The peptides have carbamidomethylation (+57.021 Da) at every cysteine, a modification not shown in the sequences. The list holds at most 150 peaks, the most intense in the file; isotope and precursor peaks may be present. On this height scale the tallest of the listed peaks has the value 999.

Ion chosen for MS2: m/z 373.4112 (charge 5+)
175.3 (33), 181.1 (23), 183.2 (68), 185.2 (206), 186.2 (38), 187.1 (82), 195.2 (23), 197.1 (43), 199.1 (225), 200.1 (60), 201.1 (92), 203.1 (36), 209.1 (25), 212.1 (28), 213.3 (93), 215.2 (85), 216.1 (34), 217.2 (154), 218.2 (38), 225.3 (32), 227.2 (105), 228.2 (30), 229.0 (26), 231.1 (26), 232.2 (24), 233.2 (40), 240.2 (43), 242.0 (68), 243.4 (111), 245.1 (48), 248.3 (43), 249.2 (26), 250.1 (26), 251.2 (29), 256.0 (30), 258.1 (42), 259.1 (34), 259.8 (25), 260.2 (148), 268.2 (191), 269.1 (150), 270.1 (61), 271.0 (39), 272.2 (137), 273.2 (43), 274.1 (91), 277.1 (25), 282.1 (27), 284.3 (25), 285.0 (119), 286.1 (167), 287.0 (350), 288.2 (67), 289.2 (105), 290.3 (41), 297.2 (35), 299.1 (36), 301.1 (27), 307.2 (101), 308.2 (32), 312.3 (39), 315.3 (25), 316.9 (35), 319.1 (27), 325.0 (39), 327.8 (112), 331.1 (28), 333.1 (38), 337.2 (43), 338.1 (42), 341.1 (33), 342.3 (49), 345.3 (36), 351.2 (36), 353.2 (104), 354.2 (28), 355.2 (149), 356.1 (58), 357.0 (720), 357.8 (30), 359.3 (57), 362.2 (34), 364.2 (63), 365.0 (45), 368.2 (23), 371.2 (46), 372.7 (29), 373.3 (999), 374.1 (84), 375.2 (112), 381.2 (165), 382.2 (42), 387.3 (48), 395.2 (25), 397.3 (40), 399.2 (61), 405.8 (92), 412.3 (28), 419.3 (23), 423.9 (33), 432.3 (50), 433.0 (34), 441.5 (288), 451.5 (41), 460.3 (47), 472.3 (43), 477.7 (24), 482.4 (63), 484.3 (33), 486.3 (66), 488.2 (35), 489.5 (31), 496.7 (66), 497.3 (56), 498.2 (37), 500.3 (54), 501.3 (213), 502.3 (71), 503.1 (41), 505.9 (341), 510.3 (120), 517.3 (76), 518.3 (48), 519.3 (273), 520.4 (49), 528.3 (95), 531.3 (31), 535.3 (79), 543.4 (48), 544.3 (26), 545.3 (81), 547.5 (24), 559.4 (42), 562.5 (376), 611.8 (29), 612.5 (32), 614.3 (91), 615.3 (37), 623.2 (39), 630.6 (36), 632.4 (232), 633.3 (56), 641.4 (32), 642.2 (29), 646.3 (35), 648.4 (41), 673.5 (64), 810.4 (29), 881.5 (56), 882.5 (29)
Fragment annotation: 268.2: b2-H2O; 286.1: b2; 307.2: y2; 381.2: b3-H2O; 399.2: b3; 405.8: y6²⁺; 441.5: y7²⁺; 505.9: y8²⁺; 510.3: b4-H2O; 517.3: y4; 528.3: b4; 562.5: y9²⁺; 641.4: b5; 673.5: y5; 810.4: y6; 881.5: y7; 882.5: y7 isotope
Rank 1: ERLELVLEAHRPICK
Est. probability: 0.99
Close rivals: n/a
PTMs: only the fixed ones; Theoretical neutral mass: 1862.0196 Da; Mass error: -0.0 ppm; Intensity explained: 19%; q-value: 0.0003; Order not fixed by the main ion series: E1-R2, P12-I13, C14-K15

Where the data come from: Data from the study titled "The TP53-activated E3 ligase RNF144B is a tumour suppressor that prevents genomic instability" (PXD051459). Species: Mus musculus. Sample conditions: material: oncogene-expressing (E1A, HRas G12V) mouse embryonic fibroblasts; genotype: Rnf144b knockdown (shRNA); medium: DMEM with 10% FBS. Protease used: trypsin. Instrument used: Orbitrap Eclipse. Fragmentation used: HCD. Fragment masses are of low resolution, good to about 0.5 m/z.